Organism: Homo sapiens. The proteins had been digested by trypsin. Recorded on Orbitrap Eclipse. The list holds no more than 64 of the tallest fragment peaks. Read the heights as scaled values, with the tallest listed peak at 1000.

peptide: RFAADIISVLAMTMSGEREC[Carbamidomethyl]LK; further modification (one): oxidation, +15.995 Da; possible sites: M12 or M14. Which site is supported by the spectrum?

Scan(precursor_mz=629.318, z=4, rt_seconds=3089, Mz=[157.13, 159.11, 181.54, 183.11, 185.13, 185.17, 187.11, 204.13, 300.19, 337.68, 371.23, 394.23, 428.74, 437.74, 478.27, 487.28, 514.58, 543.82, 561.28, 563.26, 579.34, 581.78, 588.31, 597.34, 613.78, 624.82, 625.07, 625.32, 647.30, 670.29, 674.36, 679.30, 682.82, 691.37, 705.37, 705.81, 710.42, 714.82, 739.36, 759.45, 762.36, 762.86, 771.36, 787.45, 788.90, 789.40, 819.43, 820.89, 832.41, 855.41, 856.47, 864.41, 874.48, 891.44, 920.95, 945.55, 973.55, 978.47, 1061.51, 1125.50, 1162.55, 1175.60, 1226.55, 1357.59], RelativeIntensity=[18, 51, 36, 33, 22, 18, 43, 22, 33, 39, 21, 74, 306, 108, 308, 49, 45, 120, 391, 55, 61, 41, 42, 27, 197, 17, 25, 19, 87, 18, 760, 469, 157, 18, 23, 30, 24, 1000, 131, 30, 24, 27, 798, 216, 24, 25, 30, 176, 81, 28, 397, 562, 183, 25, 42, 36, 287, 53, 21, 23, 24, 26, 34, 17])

The site is M14, and the peptide is written RFAADIISVLAMTM[Oxidation]SGEREC[Carbamidomethyl]LK. y9 2+ at 563.26, y10 2+ at 613.78 and y10 at 1226.55 can be explained by M14 but not by M12.

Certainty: 99%
Peak annotations:
ion	m/z
internal-LA-CO	157.13
internal-SV-CO	159.11
internal-LA	185.13
internal-SV	187.11
internal-ISV	300.19
b6 2+	337.68
internal-SVLA	371.23
b7 2+	394.23
b8-H2O 2+	428.74
b8 2+	437.74
b9-H2O 2+	478.27
b9 2+	487.28
y13 3+	514.58
b10 2+	543.82
b5	561.28
y9 2+	563.26
b11 2+	579.34
y10-CH4SO 2+	581.78
y10 2+	613.78
parent-H2O 4+	624.82
parent-NH3 4+	625.07
parent-NH3 4+ M+1	625.32
y11-CH4SO 2+	647.30
y11-H2O 2+	670.29
b6	674.36
y11 2+	679.30
y12-CH4SO 2+	682.82
y5	705.37
y12-H2O 2+	705.81
y12 2+	714.82
y13-CH4SO 2+	739.36
a7	759.45
y13-H2O 2+	762.36
y13-H2O 2+ M+1	762.86
y13 2+	771.36
b7	787.45
y14-CH4SO 2+	788.90
y14-CH4SO 2+ M+1	789.40
y14 2+	820.89
b16-NH3 2+	832.41
y15-H2O 2+	855.41
b8-H2O	856.47
y15 2+	864.41
b8	874.48
y7	891.44
y16 2+	920.95
a9	945.55
b9	973.55
y8	978.47
y9-CH4SO	1061.51
y9	1125.50
y10-CH4SO	1162.55
y10	1226.55
y11	1357.59